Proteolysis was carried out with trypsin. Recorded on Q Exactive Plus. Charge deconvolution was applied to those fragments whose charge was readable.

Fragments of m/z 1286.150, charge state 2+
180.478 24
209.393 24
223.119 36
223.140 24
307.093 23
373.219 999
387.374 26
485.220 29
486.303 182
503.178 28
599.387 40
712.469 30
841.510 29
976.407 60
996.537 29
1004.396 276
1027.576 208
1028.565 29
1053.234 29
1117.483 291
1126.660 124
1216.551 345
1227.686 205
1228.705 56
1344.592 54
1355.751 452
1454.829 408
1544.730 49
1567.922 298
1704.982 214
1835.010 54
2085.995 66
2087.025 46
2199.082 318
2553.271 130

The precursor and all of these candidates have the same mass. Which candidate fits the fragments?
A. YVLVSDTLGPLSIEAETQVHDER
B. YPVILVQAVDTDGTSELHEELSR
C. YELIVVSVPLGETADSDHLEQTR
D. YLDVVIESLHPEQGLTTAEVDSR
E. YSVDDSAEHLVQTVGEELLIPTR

The answer is YSVDDSAEHLVQTVGEELLIPTR, option E.

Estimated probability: 99%
Ion assignments: 373.219 y3; 486.303 y4; 599.387 y5; 712.469 y6; 841.510 y7; 976.407 a9; 996.537 y18^2; 1004.396 b9; 1027.576 y9; 1117.483 b10; 1126.660 y10; 1216.551 b11; 1227.686 y11; 1344.592 b12; 1355.751 y12; 1454.829 y13; 1544.730 b14; 1567.922 y14; 1704.982 y15; 2085.995 b19; 2199.082 b20